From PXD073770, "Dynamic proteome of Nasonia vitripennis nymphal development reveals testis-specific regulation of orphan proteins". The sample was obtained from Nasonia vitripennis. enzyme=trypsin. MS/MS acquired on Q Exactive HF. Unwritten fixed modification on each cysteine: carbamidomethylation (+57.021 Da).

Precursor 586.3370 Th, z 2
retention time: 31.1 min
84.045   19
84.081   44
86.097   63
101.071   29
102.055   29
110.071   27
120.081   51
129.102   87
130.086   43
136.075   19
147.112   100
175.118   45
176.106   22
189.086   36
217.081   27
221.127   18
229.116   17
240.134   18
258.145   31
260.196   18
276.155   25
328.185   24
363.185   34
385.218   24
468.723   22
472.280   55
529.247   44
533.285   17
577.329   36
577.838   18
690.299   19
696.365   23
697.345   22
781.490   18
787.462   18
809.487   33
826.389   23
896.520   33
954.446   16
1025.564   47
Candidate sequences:
1. LDRPLTLSEK 99%
PTMs: none; Calculated monoisotopic mass: 1170.6608 Da; Precursor error: -1.2 ppm; Share of listed intensity explained: 63%; Backbone bonds with an ion: 6 of 9; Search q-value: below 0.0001; From protein: Aconitate hydratase, mitochondrial (A0A7M7IW42)
Ion assignments:
84.045   19 "imm E-18"
84.081   44 "imm K-17"
86.097   63 "imm L/I"
101.071   29 "?"
102.055   29 "imm E"
110.071   27 "?"
120.081   51 "?"
129.102   87 "y1-18"
130.086   43 "y1-17"
136.075   19 "?"
147.112   100 "y1"
175.118   45 "?"
176.106   22 "?"
189.086   36 "internal SE-28"
217.081   27 "internal SE"
221.127   18 "?"
229.116   17 "b2"
240.134   18 "?"
258.145   31 "y2-18"
260.196   18 "?"
276.155   25 "y2"
328.185   24 "?"
363.185   34 "y3"
385.218   24 "b3"
468.723   22 "?"
472.280   55 "y8^2"
529.247   44 "?"
533.285   17 "?"
577.329   36 "y5"
577.838   18 "?"
690.299   19 "?"
696.365   23 "?"
697.345   22 "?"
781.490   18 "a7"
787.462   18 "y7"
809.487   33 "b7"
826.389   23 "?"
896.520   33 "b8"
954.446   16 "?"
1025.564   47 "b9"